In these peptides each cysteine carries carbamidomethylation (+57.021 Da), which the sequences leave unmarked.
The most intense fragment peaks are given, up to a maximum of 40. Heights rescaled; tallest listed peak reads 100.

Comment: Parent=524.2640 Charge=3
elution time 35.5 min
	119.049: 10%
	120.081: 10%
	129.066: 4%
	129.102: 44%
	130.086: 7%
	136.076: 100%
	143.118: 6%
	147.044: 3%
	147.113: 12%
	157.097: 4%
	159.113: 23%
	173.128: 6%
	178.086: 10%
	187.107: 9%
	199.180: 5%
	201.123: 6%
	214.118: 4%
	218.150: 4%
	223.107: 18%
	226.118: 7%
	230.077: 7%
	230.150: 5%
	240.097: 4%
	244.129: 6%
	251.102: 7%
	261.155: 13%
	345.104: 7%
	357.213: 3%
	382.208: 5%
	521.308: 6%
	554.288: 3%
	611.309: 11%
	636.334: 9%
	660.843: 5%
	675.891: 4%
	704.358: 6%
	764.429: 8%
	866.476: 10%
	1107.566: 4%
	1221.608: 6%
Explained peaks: 120.081 is F immonium, 129.102 is y1-H2O, 130.086 is y1-NH3, 136.076 is Y immonium, 147.113 is y1, 159.113 is internal SV-CO, 187.107 is internal SV, 214.118 is internal VN, 223.107 is a2, 230.077 is internal ND, 244.129 is y2-NH3, 251.102 is b2, 261.155 is y2, 345.104 is internal NDD, 357.213 is y3-NH3, 521.308 is y4, 554.288 is y9²⁺, 611.309 is y10²⁺, 636.334 is y5, 660.843 is y11²⁺, 704.358 is y12²⁺, 764.429 is y6, 1107.566 is y9, 1221.608 is y10
Proposed peptides: {"YSVNDDIKDFLNK": "confident"}
Mass error: +1.7 ppm; Explained intensity: 78%; Cleavages seen: 9 of 12; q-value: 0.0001; Protein match: RNA-binding protein KhpB (khpB, C7GCL1); Neutral mass: 1569.770 Da

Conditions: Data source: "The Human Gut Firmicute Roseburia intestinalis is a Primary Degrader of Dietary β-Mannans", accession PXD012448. The sample under study is from Roseburia intestinalis L1-82. Recorded for this sample: strain: L1-82; genome: PRJNA30005; medium: YCFA with 0.5% glucose; time: mid-exponential phase. Proteins were digested with trypsin. Acquisition details: instrument Q Exactive, fragmentation HCD.